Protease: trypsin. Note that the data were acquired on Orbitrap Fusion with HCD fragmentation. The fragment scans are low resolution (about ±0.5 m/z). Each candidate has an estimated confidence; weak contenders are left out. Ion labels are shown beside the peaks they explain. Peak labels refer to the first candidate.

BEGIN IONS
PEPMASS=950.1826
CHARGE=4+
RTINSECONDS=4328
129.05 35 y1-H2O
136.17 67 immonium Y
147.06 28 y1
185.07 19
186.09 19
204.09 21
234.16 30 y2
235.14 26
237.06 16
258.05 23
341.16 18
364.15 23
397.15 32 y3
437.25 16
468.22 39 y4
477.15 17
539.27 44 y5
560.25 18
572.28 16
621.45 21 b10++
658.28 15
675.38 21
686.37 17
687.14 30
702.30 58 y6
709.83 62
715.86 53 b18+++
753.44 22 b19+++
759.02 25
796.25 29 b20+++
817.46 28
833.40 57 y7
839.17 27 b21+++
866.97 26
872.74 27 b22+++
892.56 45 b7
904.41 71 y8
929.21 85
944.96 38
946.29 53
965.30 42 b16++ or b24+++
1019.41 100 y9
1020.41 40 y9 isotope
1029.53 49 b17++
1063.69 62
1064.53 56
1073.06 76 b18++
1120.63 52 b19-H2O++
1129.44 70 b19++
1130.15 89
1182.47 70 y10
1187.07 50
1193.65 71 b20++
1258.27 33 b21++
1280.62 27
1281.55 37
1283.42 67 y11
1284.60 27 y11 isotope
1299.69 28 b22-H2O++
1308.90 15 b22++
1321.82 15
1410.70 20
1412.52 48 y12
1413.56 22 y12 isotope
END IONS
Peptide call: SREFLMKDAYSFHTSQESLQETYDAMYAAYSK
ID confidence: very high
PTMs: none; Formula: C168H245N41O56S2; Intensity explained: 60%; Bonds covered: 17 of 31; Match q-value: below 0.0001; Observed mass: 3796.701 Da